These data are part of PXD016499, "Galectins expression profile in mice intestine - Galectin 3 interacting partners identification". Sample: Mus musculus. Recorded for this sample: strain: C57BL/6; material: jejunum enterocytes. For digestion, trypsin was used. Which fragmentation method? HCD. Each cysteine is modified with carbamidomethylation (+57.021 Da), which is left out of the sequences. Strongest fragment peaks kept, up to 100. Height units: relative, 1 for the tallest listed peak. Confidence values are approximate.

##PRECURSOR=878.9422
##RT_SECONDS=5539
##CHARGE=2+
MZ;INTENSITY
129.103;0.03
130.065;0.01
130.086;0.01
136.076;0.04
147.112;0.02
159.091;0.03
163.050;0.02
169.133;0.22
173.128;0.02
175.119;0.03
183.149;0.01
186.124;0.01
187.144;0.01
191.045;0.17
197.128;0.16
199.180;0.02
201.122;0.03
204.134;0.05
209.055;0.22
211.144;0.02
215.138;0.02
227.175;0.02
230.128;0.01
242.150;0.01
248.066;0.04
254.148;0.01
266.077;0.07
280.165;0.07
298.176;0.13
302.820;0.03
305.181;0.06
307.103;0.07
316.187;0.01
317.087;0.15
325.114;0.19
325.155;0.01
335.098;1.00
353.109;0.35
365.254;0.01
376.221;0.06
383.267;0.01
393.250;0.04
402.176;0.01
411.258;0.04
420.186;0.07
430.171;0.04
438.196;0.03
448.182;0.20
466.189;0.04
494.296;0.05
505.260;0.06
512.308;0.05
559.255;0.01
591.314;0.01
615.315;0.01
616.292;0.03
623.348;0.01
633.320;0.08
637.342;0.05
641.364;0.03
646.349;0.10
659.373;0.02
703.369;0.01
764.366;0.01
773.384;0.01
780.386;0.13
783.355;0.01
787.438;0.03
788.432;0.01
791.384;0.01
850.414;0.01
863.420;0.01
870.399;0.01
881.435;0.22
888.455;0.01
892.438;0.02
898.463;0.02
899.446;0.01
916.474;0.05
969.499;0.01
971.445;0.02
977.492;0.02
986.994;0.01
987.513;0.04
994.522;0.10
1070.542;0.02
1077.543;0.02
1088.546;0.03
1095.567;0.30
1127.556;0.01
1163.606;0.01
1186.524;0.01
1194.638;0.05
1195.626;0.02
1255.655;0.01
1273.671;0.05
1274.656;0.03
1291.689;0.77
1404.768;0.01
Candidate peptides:
1. EGGSIPVTLTFQEATGK with a sodium ion in place of a proton (+21.982 Da) (unlocalised), probability 0.90
Species: Mus musculus
Neutral mass: 1755.870 Da
Fragment assignments: 129.10 [y1-H2O]; 130.09 [y1-NH3]; 147.11 [y1]; 169.13 [int. PV-CO]; 173.13 [int. SI-CO]; 183.15 [int. IP-CO]; 186.12 [y2-H2O]; 187.14 [int. TL-CO]; 191.05 [b2-H2O]; 197.13 [int. PV]; 201.12 [int. SI]; 204.13 [y2]; 209.06 [b2]; 211.14 [int. IP]; 215.14 [int. TL]; 248.07 [b3-H2O]; 266.08 [b3]; 280.17 [int. SIP-H2O]; 298.18 [int. SIP]; 305.18 [y3]; 316.19 [int. TLT]; 325.11 [a4]; 335.10 [b4-H2O]; 353.11 [b4]; 376.22 [y4]; 411.26 [int. IPVT]; 438.20 [a5]; 448.18 [b5-H2O]; 466.19 [b5]; 505.26 [y5]; 512.31 [int. PVTLT]; 615.32 [y6-H2O]; 616.29 [y6-NH3]; 633.32 [y6]; 637.34 [y12-H2O 2+]; 646.35 [y12 2+]; 659.37 [int. PVTLTF]; 780.39 [y7]; 863.42 [y8-H2O]; 881.44 [y8]; 977.49 [b10]; 994.52 [y9]; 1077.54 [y10-H2O]; 1095.57 [y10]; 1194.64 [y11]; 1273.67 [y12-H2O]; 1274.66 [y12-NH3]; 1291.69 [y12]; 1404.77 [y13]